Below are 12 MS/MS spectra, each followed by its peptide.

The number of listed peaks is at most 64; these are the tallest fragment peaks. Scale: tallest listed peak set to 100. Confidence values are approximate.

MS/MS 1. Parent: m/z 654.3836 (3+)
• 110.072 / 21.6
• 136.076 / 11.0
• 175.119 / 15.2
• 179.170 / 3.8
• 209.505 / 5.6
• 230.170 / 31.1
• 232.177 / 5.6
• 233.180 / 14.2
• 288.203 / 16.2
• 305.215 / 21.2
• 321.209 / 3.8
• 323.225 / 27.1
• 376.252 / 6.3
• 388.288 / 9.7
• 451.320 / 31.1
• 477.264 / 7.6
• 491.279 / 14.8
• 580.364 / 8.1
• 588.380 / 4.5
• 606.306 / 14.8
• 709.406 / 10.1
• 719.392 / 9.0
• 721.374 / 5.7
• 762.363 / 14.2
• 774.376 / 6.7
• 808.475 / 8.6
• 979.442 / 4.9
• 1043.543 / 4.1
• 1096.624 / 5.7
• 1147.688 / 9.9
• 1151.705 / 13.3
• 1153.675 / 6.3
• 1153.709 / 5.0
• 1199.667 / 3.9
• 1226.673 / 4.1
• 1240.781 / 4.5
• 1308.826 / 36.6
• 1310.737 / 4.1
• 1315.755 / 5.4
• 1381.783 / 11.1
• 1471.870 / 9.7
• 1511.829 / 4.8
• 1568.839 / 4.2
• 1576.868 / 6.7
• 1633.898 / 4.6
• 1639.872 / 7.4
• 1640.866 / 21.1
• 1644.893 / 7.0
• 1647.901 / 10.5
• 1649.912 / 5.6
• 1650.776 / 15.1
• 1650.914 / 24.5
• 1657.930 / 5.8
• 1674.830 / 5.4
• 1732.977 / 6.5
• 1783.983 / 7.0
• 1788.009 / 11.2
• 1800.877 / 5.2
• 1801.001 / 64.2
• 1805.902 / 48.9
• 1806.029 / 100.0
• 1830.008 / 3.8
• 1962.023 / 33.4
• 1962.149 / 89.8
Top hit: [TMTpro]-ADTEK[TMTpro]VEEK[TMTpro] (prob. 0.90)
Mods: a TMTpro tag on the N-terminus, a TMTpro tag on K5 and a TMTpro tag on K9
Backbone bonds with an ion: 7 of 8
Order taken from the database: T3-E4
Peak identities: [(451.320, "y1"), (580.364, "y2"), (709.406, "y3"), (808.475, "y4"), (1240.781, "y5"), (376.252, "b1"), (491.279, "b2"), (721.374, "b4"), (1153.675, "b5"), (1381.783, "b7"), (305.215, "whole tag")]

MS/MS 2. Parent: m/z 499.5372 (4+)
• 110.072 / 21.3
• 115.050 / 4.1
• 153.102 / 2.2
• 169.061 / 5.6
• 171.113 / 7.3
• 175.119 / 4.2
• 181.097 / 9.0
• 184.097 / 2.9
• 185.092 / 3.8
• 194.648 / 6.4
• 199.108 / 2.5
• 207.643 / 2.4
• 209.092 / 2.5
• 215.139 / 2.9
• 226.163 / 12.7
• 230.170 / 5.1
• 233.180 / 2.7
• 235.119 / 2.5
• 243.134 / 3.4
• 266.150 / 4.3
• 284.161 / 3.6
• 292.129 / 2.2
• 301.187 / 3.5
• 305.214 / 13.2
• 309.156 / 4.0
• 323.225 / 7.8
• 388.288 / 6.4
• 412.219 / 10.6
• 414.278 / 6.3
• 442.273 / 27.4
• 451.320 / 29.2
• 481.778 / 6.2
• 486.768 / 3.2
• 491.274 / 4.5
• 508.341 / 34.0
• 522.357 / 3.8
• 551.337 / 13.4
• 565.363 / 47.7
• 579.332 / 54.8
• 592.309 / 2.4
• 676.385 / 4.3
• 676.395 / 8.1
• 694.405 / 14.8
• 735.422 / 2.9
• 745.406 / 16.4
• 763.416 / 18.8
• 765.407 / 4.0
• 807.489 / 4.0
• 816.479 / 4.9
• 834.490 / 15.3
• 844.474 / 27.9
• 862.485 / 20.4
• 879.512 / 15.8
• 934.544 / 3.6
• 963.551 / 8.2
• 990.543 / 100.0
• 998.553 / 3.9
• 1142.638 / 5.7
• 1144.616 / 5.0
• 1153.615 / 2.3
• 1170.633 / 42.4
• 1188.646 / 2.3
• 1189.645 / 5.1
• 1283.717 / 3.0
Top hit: [TMTpro]-HHPSVQPTLEGGK[TMTpro] (prob. 0.99)
Mods: a TMTpro tag on the N-terminus and a TMTpro tag on K13
Backbone bonds with an ion: 11 of 12
Order taken from the database: P7-T8
Peak identities: [(451.320, "y1"), (226.163, "y1++"), (508.341, "y2"), (565.363, "y3"), (694.405, "y4"), (807.489, "y5"), (442.273, "b1"), (579.332, "b2"), (676.385, "b3"), (763.416, "b4"), (862.485, "b5"), (990.543, "b6"), (1188.646, "b8"), (676.395, "y4-H2O"), (745.406, "b4-H2O"), (844.474, "b5-H2O"), (486.768, "b6-H2O++"), (1170.633, "b8-H2O"), (1283.717, "b9-H2O"), (414.278, "a1"), (551.337, "a2"), (735.422, "a4"), (834.490, "a5"), (115.050, "int GG"), (171.113, "int PT-CO"), (181.097, "int PT-H2O"), (185.092, "int PS"), (199.108, "int PT"), (215.139, "int TL"), (235.119, "int HP"), (243.134, "int LE"), (266.150, "int PSV-H2O"), (284.161, "int PSV"), (412.219, "int PSVQ"), (110.072, "imm(H)"), (305.214, "whole tag")]

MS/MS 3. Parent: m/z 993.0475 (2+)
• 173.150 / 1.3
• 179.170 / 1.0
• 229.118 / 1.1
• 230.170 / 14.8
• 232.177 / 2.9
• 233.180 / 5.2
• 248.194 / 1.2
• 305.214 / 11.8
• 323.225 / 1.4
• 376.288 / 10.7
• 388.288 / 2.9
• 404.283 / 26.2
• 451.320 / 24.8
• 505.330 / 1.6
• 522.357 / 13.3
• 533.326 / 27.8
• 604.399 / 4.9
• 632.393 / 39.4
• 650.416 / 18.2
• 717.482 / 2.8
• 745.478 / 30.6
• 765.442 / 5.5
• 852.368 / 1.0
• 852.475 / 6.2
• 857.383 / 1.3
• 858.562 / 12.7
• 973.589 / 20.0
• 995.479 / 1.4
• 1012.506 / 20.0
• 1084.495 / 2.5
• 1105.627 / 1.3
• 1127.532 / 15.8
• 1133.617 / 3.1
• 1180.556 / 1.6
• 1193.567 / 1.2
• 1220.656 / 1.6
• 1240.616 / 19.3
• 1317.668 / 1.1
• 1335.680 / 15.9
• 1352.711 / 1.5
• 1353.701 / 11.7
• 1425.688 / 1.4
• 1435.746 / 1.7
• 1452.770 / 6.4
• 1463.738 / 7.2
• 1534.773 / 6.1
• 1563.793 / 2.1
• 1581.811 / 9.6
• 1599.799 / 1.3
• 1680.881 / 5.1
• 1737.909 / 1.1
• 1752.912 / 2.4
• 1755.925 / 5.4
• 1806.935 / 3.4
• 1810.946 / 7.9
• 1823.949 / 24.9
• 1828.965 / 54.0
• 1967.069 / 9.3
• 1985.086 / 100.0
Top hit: [TMTpro]-VEVILDC[Carbamidomethyl]SDQAK[TMTpro] (prob. 0.99)
Mods: a TMTpro tag on the N-terminus, carbamidomethylation on C7 and a TMTpro tag on K12
Backbone bonds with an ion: 11 of 11
Order taken from the database: none
Peak identities: [(451.320, "y1"), (522.357, "y2"), (650.416, "y3"), (765.442, "y4"), (852.475, "y5"), (1012.506, "y6"), (1127.532, "y7"), (1240.616, "y8"), (1353.701, "y9"), (1452.770, "y10"), (1581.811, "y11"), (404.283, "b1"), (533.326, "b2"), (632.393, "b3"), (745.478, "b4"), (858.562, "b5"), (973.589, "b6"), (1133.617, "b7"), (1220.656, "b8"), (1335.680, "b9"), (1463.738, "b10"), (1534.773, "b11"), (995.479, "y6-NH3"), (1435.746, "y10-NH3"), (1563.793, "y11-H2O"), (1317.668, "b9-H2O"), (376.288, "a1"), (505.330, "a2"), (604.399, "a3"), (717.482, "a4"), (1105.627, "a7"), (1985.086, "precursor"), (229.118, "int EV"), (305.214, "whole tag")]

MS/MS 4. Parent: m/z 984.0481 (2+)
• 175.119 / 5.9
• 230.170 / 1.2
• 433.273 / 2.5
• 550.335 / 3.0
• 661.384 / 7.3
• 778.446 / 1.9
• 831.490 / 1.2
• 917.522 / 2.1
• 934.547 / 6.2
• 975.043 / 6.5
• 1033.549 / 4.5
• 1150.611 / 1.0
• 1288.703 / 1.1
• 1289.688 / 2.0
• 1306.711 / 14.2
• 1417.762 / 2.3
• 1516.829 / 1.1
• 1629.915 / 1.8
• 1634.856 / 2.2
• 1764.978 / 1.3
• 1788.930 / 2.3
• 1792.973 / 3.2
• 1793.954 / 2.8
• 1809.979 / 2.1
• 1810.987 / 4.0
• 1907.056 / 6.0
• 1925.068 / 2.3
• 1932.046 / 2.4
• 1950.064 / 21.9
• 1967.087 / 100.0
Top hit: [TMTpro]-QLDAVSDRVEVLYR (prob. 0.99)
Mods: a TMTpro tag on the N-terminus
Backbone bonds with an ion: 9 of 13
Order taken from the database: L2-D3, A4-V5, S6-D7, V9-E10
Peak identities: [(175.119, "y1"), (550.335, "y4"), (778.446, "y6"), (934.547, "y7"), (1306.711, "y11"), (433.273, "b1"), (661.384, "b3"), (831.490, "b5"), (1033.549, "b7"), (1417.762, "b10"), (1516.829, "b11"), (1629.915, "b12"), (1792.973, "b13"), (917.522, "y7-NH3"), (1289.688, "y11-NH3"), (1764.978, "a13"), (975.043, "precursor-H2O++"), (1967.087, "precursor")]

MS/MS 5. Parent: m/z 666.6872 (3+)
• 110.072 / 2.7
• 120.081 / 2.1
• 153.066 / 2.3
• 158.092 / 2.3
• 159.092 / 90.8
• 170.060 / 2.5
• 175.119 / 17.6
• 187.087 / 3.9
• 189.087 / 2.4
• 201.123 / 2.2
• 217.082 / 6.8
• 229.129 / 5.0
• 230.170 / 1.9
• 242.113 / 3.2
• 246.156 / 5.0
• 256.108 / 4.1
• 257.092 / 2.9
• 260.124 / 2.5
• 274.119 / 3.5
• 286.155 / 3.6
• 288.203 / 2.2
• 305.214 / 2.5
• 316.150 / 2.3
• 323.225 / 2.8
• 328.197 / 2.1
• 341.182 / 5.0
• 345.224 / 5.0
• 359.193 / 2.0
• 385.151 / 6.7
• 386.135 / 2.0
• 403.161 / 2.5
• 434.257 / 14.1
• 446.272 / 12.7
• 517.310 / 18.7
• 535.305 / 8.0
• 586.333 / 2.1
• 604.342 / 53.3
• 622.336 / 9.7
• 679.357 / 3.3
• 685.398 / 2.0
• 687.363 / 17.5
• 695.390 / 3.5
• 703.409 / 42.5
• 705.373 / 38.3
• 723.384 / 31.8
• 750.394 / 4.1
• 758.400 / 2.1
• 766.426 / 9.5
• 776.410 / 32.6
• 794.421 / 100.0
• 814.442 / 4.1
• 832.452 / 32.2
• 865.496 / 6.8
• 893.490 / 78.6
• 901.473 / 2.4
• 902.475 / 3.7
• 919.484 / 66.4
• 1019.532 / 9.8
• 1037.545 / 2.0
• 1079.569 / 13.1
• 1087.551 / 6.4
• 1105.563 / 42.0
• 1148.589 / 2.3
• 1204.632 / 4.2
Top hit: [TMTpro]-ETSTAVWSEVSATVAR (prob. 0.99)
Mods: a TMTpro tag on the N-terminus
Backbone bonds with an ion: 15 of 15
Order taken from the database: none
Peak identities: [(175.119, "y1"), (246.156, "y2"), (345.224, "y3"), (446.272, "y4"), (517.310, "y5"), (604.342, "y6"), (703.409, "y7"), (832.452, "y8"), (919.484, "y9"), (1105.563, "y10"), (1204.632, "y11"), (434.257, "b1"), (535.305, "b2"), (622.336, "b3"), (723.384, "b4"), (794.421, "b5"), (893.490, "b6"), (1079.569, "b7"), (158.092, "y1-NH3"), (229.129, "y2-NH3"), (328.197, "y3-NH3"), (586.333, "y6-H2O"), (685.398, "y7-H2O"), (814.442, "y8-H2O"), (901.473, "y9-H2O"), (1087.551, "y10-H2O"), (705.373, "b4-H2O"), (776.410, "b5-H2O"), (1148.589, "b8-H2O"), (695.390, "a4"), (766.426, "a5"), (865.496, "a6"), (189.087, "int TS"), (201.123, "int TV"), (217.082, "int SE"), (242.113, "int STA-H2O"), (256.108, "int WS-H2O"), (260.124, "int STA"), (274.119, "int WS"), (286.155, "int VW"), (316.150, "int SEV"), (359.193, "int STAV"), (385.151, "int WSE-H2O"), (403.161, "int WSE"), (159.092, "imm(W)"), (305.214, "whole tag")]

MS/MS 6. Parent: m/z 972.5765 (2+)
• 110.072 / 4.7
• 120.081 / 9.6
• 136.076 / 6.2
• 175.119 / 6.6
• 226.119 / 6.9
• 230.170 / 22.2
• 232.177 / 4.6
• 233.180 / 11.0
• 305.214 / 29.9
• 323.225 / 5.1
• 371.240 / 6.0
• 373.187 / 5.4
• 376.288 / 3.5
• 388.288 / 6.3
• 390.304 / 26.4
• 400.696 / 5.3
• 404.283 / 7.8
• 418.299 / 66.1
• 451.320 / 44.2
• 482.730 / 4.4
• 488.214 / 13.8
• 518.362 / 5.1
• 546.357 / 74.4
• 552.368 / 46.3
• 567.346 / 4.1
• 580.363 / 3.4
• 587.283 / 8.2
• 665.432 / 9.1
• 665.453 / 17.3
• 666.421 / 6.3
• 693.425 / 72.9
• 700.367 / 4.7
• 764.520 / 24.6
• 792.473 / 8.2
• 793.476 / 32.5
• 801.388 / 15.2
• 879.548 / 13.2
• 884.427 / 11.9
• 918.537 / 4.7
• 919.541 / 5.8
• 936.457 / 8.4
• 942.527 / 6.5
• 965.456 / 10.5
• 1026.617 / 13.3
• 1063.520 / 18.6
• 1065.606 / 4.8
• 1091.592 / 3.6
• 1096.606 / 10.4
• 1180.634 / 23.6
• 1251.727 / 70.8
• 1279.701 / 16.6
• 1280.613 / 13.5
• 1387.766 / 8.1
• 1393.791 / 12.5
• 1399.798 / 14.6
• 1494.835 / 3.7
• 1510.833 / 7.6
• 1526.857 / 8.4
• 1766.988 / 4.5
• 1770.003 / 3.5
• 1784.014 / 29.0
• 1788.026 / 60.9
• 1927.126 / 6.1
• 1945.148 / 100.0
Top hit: [TMTpro]-IQFPQFDVITK[TMTpro] (prob. 0.99)
Mods: a TMTpro tag on the N-terminus and a TMTpro tag on K11
Backbone bonds with an ion: 9 of 10
Order taken from the database: P4-Q5
Peak identities: [(451.320, "y1"), (552.368, "y2"), (665.453, "y3"), (764.520, "y4"), (879.548, "y5"), (1026.617, "y6"), (1251.727, "y8"), (1526.857, "y10"), (418.299, "b1"), (546.357, "b2"), (693.425, "b3"), (918.537, "b5"), (1065.606, "b6"), (1180.634, "b7"), (1279.701, "b8"), (390.304, "a1"), (518.362, "a2"), (665.432, "a3"), (226.119, "int PQ"), (373.187, "int QFP"), (488.214, "int PQFD"), (587.283, "int PQFDV"), (700.367, "int PQFDVI"), (120.081, "imm(F)"), (305.214, "whole tag")]

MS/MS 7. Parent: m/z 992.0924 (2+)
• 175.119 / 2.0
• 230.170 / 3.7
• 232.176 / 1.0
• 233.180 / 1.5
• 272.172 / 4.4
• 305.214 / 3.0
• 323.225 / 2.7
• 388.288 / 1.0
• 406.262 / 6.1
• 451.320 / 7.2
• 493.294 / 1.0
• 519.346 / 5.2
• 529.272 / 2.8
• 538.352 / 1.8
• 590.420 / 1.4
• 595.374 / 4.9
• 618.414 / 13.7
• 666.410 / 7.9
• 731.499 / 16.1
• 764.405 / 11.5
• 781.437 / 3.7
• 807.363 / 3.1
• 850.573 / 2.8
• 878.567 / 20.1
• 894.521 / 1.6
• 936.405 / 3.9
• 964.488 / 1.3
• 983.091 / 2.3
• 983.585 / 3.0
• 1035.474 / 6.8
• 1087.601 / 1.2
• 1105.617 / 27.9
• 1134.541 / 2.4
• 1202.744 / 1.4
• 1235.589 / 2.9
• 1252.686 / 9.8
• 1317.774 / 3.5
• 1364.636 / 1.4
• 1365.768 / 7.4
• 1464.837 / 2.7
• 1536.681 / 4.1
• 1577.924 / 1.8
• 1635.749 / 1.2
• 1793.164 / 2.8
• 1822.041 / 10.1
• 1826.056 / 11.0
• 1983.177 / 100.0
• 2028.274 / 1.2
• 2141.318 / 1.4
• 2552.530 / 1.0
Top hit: [TMTpro]-TLVLFPNIDAGSK[TMTpro] (prob. 0.99)
Mods: a TMTpro tag on the N-terminus and a TMTpro tag on K13
Backbone bonds with an ion: 11 of 12
Order taken from the database: P6-N7
Peak identities: [(451.320, "y1"), (538.352, "y2"), (595.374, "y3"), (666.410, "y4"), (781.437, "y5"), (894.521, "y6"), (1105.617, "y8"), (1252.686, "y9"), (1365.768, "y10"), (1464.837, "y11"), (1577.924, "y12"), (406.262, "b1"), (519.346, "b2"), (618.414, "b3"), (731.499, "b4"), (878.567, "b5"), (1202.744, "b8"), (1317.774, "b9"), (764.405, "y5-NH3"), (1087.601, "y8-H2O"), (590.420, "a3"), (850.573, "a5"), (983.091, "precursor-H2O++"), (983.585, "precursor-NH3++"), (1983.177, "precursor"), (305.214, "whole tag")]

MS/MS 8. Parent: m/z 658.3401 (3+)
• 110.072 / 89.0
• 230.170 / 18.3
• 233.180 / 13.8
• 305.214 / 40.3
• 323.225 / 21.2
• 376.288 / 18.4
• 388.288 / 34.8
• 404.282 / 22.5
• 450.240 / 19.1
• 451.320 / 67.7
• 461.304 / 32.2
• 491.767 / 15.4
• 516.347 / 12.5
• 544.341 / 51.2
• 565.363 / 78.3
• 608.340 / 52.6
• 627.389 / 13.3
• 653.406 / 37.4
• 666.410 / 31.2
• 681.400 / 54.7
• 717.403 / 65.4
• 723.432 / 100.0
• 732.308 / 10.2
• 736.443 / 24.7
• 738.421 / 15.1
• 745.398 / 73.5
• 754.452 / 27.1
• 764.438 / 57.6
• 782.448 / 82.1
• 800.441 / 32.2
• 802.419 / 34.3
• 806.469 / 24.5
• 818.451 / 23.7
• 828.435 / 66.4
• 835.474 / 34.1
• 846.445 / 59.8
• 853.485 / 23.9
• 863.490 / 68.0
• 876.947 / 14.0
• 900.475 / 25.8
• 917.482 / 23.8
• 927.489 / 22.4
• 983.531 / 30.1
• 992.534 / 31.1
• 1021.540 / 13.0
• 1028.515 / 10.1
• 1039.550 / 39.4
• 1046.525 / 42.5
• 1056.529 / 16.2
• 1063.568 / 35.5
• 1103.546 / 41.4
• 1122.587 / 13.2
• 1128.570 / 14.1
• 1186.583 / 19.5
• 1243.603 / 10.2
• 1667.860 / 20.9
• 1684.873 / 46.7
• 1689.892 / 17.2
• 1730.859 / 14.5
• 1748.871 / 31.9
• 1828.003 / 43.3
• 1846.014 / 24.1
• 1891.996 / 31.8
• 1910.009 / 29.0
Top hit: [TMTpro]-VGM[Oxidation]HTAEGM[Oxidation]GTNK[TMTpro] (prob. 0.99)
Mods: a TMTpro tag on the N-terminus, oxidation on M3, oxidation on M9 and a TMTpro tag on K13
Backbone bonds with an ion: 12 of 12
Order taken from the database: none
Peak identities: [(451.320, "y1"), (565.363, "y2"), (666.410, "y3"), (723.432, "y4"), (927.489, "y6"), (1056.529, "y7"), (404.282, "b1"), (461.304, "b2"), (608.340, "b3"), (745.398, "b4"), (846.445, "b5"), (917.482, "b6"), (1046.525, "b7"), (1103.546, "b8"), (806.469, "y5-CH4SO"), (863.490, "y6-CH4SO"), (992.534, "y7-CH4SO"), (1063.568, "y8-CH4SO"), (544.341, "b3-CH4SO"), (681.400, "b4-CH4SO"), (782.448, "b5-CH4SO"), (828.435, "b5-H2O"), (853.485, "b6-CH4SO"), (450.240, "b6-H2O++"), (1028.515, "b7-H2O"), (1039.550, "b8-CH4SO"), (1186.583, "b9-CH4SO"), (1243.603, "b10-CH4SO"), (376.288, "a1"), (717.403, "a4"), (818.451, "a5"), (110.072, "imm(H)"), (305.214, "whole tag")]

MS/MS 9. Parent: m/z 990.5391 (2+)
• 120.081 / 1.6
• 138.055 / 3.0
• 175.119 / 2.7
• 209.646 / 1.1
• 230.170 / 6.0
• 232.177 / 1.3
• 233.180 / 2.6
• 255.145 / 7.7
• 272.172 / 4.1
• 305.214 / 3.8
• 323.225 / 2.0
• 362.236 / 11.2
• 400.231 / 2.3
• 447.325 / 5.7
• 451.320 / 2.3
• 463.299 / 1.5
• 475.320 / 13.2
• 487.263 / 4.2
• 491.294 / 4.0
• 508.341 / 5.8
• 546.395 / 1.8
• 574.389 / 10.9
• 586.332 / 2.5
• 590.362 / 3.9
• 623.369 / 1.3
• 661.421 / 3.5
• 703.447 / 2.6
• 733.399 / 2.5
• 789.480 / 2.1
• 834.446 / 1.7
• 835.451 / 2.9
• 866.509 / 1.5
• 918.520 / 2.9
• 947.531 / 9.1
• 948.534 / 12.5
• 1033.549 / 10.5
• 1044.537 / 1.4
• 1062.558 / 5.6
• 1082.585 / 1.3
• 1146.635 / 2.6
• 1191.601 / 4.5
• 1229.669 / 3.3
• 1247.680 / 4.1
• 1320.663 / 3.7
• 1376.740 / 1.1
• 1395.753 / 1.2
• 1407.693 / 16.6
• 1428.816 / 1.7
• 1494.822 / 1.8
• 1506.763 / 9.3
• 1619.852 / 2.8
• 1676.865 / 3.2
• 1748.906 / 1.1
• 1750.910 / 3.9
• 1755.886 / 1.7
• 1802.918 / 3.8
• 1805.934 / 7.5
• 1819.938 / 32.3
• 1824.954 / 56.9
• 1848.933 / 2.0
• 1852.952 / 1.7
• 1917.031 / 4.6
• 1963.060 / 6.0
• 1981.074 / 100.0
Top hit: [TMTpro]-GIVSQEDITFVSGAPR (prob. 0.99)
Mods: a TMTpro tag on the N-terminus
Backbone bonds with an ion: 14 of 15
Order taken from the database: G13-A14
Peak identities: [(175.119, "y1"), (272.172, "y2"), (400.231, "y4"), (487.263, "y5"), (586.332, "y6"), (733.399, "y7"), (834.446, "y8"), (947.531, "y9"), (1062.558, "y10"), (1191.601, "y11"), (362.236, "b1"), (475.320, "b2"), (574.389, "b3"), (661.421, "b4"), (789.480, "b5"), (918.520, "b6"), (1033.549, "b7"), (1146.635, "b8"), (1247.680, "b9"), (255.145, "y2-NH3"), (1229.669, "b9-H2O"), (1376.740, "b10-H2O"), (1619.852, "b13-H2O"), (447.325, "a2"), (546.395, "a3"), (120.081, "imm(F)"), (305.214, "whole tag")]

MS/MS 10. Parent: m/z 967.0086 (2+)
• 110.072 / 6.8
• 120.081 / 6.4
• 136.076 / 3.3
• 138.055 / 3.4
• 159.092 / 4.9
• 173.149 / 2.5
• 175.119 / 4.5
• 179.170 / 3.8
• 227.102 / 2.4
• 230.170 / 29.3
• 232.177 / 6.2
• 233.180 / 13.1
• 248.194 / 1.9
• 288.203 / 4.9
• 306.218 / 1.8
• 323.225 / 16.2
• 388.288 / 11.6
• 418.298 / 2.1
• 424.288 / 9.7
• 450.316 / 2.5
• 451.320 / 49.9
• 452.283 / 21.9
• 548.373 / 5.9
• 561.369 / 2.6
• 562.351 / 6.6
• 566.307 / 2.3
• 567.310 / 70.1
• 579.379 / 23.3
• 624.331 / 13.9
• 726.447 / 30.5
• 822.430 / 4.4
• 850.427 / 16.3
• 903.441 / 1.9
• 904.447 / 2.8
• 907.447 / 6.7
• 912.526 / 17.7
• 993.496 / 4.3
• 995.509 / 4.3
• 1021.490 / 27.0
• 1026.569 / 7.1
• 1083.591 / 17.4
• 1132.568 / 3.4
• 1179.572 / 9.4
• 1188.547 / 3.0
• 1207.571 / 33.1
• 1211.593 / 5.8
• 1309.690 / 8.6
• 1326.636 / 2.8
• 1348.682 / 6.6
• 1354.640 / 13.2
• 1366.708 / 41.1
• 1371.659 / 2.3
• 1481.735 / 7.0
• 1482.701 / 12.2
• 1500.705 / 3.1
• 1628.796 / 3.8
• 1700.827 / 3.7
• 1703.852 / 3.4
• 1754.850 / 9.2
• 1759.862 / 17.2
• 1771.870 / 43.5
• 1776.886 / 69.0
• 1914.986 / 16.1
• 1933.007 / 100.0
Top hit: [TMTpro]-FDGPEGNWFQK[TMTpro] (prob. 0.99)
Mods: a TMTpro tag on the N-terminus and a TMTpro tag on K11
Backbone bonds with an ion: 9 of 10
Order taken from the database: P4-E5
Peak identities: [(451.320, "y1"), (579.379, "y2"), (726.447, "y3"), (912.526, "y4"), (1026.569, "y5"), (1083.591, "y6"), (1309.690, "y8"), (1366.708, "y9"), (1481.735, "y10"), (452.283, "b1"), (567.310, "b2"), (624.331, "b3"), (850.427, "b5"), (907.447, "b6"), (1021.490, "b7"), (1207.571, "b8"), (1354.640, "b9"), (1482.701, "b10"), (561.369, "y2-H2O"), (562.351, "y2-NH3"), (424.288, "a1"), (822.430, "a5"), (993.496, "a7"), (1179.572, "a8"), (1326.636, "a9"), (1933.007, "precursor"), (227.102, "int PE"), (120.081, "imm(F)"), (159.092, "imm(W)")]

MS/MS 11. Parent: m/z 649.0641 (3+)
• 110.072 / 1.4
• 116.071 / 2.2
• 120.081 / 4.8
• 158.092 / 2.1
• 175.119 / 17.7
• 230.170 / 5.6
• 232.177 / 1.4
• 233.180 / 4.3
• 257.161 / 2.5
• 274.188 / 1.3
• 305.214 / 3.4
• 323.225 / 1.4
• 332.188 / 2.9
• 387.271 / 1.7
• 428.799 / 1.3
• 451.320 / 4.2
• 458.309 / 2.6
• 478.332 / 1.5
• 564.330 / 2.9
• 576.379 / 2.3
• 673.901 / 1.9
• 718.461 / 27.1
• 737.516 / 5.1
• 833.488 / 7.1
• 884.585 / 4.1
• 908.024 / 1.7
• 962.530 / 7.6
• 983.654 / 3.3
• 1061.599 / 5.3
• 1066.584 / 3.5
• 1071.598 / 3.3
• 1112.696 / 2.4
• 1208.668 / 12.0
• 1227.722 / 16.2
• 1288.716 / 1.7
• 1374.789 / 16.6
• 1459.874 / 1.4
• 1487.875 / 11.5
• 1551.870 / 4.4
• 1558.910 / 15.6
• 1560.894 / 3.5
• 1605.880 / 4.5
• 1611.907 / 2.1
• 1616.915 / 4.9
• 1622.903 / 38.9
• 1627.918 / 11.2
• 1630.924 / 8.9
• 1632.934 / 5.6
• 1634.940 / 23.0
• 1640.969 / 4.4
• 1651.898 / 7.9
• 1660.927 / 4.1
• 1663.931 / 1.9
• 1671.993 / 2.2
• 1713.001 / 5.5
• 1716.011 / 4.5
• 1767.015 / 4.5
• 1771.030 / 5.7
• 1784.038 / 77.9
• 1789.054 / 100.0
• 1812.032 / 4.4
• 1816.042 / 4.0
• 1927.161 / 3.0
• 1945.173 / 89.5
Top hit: [TMTpro]-K[TMTpro]FVEDFIALVR (prob. 0.99)
Mods: a TMTpro tag on the N-terminus and a TMTpro tag on K1
Backbone bonds with an ion: 10 of 10
Order taken from the database: none
Peak identities: [(175.119, "y1"), (274.188, "y2"), (387.271, "y3"), (458.309, "y4"), (718.461, "y6"), (833.488, "y7"), (962.530, "y8"), (1061.599, "y9"), (1208.668, "y10"), (737.516, "b1"), (884.585, "b2"), (983.654, "b3"), (1112.696, "b4"), (1227.722, "b5"), (1374.789, "b6"), (1487.875, "b7"), (1558.910, "b8"), (1671.993, "b9"), (158.092, "y1-NH3"), (257.161, "y2-NH3"), (1459.874, "a7"), (1945.173, "precursor"), (120.081, "imm(F)"), (305.214, "whole tag")]

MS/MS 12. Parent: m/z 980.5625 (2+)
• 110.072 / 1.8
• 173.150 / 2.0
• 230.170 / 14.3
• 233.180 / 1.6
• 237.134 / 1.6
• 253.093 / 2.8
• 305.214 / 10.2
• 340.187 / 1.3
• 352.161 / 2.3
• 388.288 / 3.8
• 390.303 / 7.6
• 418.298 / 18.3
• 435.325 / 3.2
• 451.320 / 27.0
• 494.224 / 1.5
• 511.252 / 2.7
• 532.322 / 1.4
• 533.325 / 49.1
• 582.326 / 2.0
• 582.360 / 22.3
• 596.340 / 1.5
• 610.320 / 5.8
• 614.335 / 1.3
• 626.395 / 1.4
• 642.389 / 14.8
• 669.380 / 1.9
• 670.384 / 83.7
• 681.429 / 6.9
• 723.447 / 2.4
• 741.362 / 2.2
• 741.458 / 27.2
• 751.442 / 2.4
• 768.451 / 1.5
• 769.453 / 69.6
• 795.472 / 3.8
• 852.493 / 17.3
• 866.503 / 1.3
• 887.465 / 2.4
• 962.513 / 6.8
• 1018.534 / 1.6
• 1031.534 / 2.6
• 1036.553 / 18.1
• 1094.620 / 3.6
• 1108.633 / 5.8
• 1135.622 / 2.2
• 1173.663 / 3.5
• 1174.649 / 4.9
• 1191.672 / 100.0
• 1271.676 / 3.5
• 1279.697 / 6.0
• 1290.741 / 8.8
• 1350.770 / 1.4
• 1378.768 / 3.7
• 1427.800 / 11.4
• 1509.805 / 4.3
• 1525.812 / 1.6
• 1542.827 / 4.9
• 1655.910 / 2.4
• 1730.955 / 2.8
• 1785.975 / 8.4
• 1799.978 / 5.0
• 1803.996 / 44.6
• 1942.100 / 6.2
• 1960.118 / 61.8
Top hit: [TMTpro]-IDHVPLEGNVMK[TMTpro] (prob. 0.99)
Mods: a TMTpro tag on the N-terminus and a TMTpro tag on K12
Backbone bonds with an ion: 10 of 11
Order taken from the database: L6-E7
Peak identities: [(451.320, "y1"), (582.360, "y2"), (681.429, "y3"), (795.472, "y4"), (852.493, "y5"), (1094.620, "y7"), (1191.672, "y8"), (596.340, "y8++"), (1290.741, "y9"), (1427.800, "y10"), (1542.827, "y11"), (418.298, "b1"), (533.325, "b2"), (670.384, "b3"), (769.453, "b4"), (866.503, "b5"), (1108.633, "b7"), (1279.697, "b9"), (1378.768, "b10"), (1509.805, "b11"), (1173.663, "y8-H2O"), (1174.649, "y8-NH3"), (1525.812, "y11-NH3"), (751.442, "b4-H2O"), (390.303, "a1"), (642.389, "a3"), (741.458, "a4"), (1350.770, "a10"), (1960.118, "precursor"), (237.134, "int HV"), (253.093, "int DH"), (340.187, "int PLE"), (352.161, "int DHV"), (511.252, "int PLEGN"), (610.320, "int PLEGNV"), (110.072, "imm(H)"), (305.214, "whole tag")]

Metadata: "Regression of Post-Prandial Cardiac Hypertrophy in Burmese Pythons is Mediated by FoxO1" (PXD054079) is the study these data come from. Sample species: Python bivittatus. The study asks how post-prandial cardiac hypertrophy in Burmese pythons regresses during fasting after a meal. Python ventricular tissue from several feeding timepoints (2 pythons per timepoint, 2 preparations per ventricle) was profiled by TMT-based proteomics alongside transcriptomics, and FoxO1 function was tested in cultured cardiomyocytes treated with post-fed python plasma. The digest was prepared with trypsin. Mass spectrometer: Q Exactive HF-X. The peak lists were processed by MaxQuant, which moves fragments of known charge to their 1+ m/z.